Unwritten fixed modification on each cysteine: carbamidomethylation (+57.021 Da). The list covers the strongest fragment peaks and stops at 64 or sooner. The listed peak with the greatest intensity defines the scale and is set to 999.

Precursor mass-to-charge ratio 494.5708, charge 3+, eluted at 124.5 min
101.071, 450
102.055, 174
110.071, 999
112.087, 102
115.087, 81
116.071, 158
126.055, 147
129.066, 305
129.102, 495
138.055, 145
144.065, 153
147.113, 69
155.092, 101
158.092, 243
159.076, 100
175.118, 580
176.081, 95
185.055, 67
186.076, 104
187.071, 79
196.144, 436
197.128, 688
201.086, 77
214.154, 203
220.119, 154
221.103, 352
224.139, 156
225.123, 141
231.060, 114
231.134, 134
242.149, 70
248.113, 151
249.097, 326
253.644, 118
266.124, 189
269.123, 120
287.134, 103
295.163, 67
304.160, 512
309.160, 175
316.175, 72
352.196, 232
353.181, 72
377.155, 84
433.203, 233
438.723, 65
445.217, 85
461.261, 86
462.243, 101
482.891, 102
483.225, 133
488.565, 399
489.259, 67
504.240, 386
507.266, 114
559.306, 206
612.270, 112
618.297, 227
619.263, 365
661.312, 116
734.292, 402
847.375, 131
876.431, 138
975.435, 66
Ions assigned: imm. H = 110.071 | y1+ = 175.118 | y2+ = 304.160 | a1+ = 101.071 | y6+ = 734.292 | precursor-H2O+++ = 488.565 | y4+ = 504.240 | y5+ = 619.263 | y1-NH3+ = 158.092 | y3+ = 433.203 | b3-H2O+ = 352.196 | b5-NH3+ = 618.297 | a2+ = 214.154 | int. QH = 266.124 | b5-H2O++ = 309.160 | imm. E = 102.055 | b2-H2O+ = 224.139 | b2-NH3+ = 225.123 | y7+ = 847.375 | b4+ = 507.266 | int. DD = 231.060 | y10-NH3++ = 612.270 | y2-NH3+ = 287.134 | imm. R-NH3 = 112.087 | int. DA-CO = 159.076 | int. DA = 187.071 | int. AE = 201.086 | b3-NH3+ = 353.181 | b2+ = 242.149 | b4-H2O+ = 489.259 | y8+ = 975.435
Putative IDs:
1. QIQHQLDDAEER, 99%
PTMs: none | Elemental formula: C60H96N20O24 | Calculated mass: 1480.6906 Da | Bond coverage: 9 of 11 | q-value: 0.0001 | Measured neutral mass: 1480.691 Da

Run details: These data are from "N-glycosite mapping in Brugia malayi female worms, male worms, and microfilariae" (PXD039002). In terms of species, the sample is from Brugia malayi. Experimental condition: material: whole worms; time: adult male; treatment: PNGase F deglycosylation in 18O water; extract: total tryptic peptides (no enrichment). For digestion, trypsin was used. Source instrument: Q Exactive.